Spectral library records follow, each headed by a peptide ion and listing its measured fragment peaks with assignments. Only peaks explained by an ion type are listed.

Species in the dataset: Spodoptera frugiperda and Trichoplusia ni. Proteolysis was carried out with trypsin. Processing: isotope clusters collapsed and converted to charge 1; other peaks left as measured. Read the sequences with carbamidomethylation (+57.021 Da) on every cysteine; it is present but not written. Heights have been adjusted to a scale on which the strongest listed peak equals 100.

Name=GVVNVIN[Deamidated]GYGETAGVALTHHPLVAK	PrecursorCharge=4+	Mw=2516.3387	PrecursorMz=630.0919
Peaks
129.1026 <25> "a2"
136.0761 <25> "immonium Y"
157.0975 <15> "b2"
186.1242 <20> "int VN-CO"
211.1446 <8> "int PL"
214.1190 <38> "int VN"
218.1505 <11> "y2"
256.1660 <11> "b3"
313.1879 <14> "int VVN"
317.2194 <8> "y3"
353.1833 <7> "b4-NH3"
370.2094 <17> "b4"
441.2827 <7> "a5"
452.2524 <16> "b5-NH3"
469.2784 <18> "b5"
527.3574 <31> "y5"
664.4160 <18> "y6"
800.9456 <39> "y16(2+)"
902.5228 <30> "y8"
1015.6063 <23> "y9"
1025.0442 <10> "y20(2+)"
1086.6462 <62> "y10"
1185.7134 <11> "y11"
1242.7345 <89> "y12"
1313.7719 <55> "y13"
1414.8188 <61> "y14"
1543.8654 <15> "y15"
1582.8755 <20> "y16-H2O"
1763.9447 <17> "y17"
1820.9684 <22> "y18"
1917.9847 <35> "y19-H2O"
1935.9956 <100> "y19"
2031.0688 <7> "y20-H2O"
2049.0830 <27> "y20"
Reliability: fairly high

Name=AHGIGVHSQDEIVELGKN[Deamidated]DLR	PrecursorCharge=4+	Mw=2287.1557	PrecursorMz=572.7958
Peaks
175.1193 <11> "y1"
181.1081 <14> "a2"
209.1033 <47> "b2"
288.2033 <100> "y2"
518.2582 <43> "y4"
535.3008 <11> "b6"
637.3261 <10> "y17(3+)"
703.3743 <45> "y6"
816.4631 <20> "y7"
945.5090 <16> "y8"
1131.5209 <74> "b11"
1244.6022 <51> "b12"
1343.6793 <14> "b13"
1616.8077 <20> "y14"
2000.9701 <14> "b19"
2080.0667 <62> "y19"
2217.1399 <38> "y20"
Reliability: fairly high

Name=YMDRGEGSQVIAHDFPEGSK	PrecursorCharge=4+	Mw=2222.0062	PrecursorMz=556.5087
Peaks
129.1024 <4> "y1-H2O"
136.0759 <52> "immonium Y"
147.1133 <5> "y1"
267.1165 <18> "a2"
291.1669 <7> "y3"
517.2629 <16> "y5"
664.3319 <17> "y6"
752.3025 <3> "b6"
779.3566 <21> "y7"
809.3244 <4> "b7"
916.4161 <40> "y8"
987.4531 <33> "y9"
1024.4222 <6> "b9"
1100.5367 <23> "y10"
1199.6055 <10> "y11"
1310.6489 <8> "y12-NH3"
1471.7238 <4> "y14"
1813.8898 <9> "y17"
1910.8979 <10> "y18-H2O"
1928.9131 <55> "y18"
2041.9349 <22> "y19-H2O"
2059.9507 <100> "y19"
Reliability: high